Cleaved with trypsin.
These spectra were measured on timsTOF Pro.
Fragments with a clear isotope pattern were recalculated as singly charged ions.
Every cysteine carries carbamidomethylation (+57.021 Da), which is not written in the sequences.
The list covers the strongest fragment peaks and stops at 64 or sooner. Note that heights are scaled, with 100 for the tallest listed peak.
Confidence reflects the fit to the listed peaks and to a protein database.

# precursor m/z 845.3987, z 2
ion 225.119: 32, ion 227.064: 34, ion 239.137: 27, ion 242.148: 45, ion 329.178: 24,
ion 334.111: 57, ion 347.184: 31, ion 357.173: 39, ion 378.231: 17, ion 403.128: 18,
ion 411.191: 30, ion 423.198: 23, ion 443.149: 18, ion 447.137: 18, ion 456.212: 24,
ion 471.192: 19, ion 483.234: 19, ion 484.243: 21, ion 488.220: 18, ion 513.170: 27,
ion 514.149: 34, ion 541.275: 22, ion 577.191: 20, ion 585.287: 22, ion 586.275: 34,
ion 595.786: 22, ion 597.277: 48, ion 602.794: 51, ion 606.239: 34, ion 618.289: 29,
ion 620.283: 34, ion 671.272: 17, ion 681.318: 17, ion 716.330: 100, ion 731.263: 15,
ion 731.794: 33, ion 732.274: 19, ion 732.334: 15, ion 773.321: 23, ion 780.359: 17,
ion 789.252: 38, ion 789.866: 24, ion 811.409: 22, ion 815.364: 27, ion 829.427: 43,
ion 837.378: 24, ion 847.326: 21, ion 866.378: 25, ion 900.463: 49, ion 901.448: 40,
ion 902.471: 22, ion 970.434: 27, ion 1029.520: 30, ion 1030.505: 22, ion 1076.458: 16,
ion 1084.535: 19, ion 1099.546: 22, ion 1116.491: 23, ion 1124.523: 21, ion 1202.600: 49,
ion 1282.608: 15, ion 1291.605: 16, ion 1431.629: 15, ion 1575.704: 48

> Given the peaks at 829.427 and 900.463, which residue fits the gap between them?
A residue mass of 71.037, that of alanine (A), matches the observed gap of 71.036.

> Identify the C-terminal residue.
The residue is lysine (K).

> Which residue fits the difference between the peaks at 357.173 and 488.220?
Here the gap is 131.047, a match for methionine (M) with its residue mass of 131.040.

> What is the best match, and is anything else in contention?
{"LQDMSSQALMTHEAK": 0.99}

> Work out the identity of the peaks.
- b2-NH3, 225.119
- b2, 242.148
- a3, 329.178
- b3, 357.173
- b4-NH3, 471.192
- int LMTH, 483.234
- y4, 484.243
- b4, 488.220
- y6, 716.330
- b7-NH3, 773.321
- y14-NH3 2+, 780.359
- y7-H2O, 811.409
- y7, 829.427
- y8, 900.463
- y11, 1202.600
- y13-NH3, 1431.629

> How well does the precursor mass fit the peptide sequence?
By calculation the m/z is 845.4004, which means an error of -2.0 ppm.

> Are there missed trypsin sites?
The peptide contains none.

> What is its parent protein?
Serine/threonine kinase-like domain-containing protein STKLD1 (Stkld1, Q80YS9), residues 142 to 156.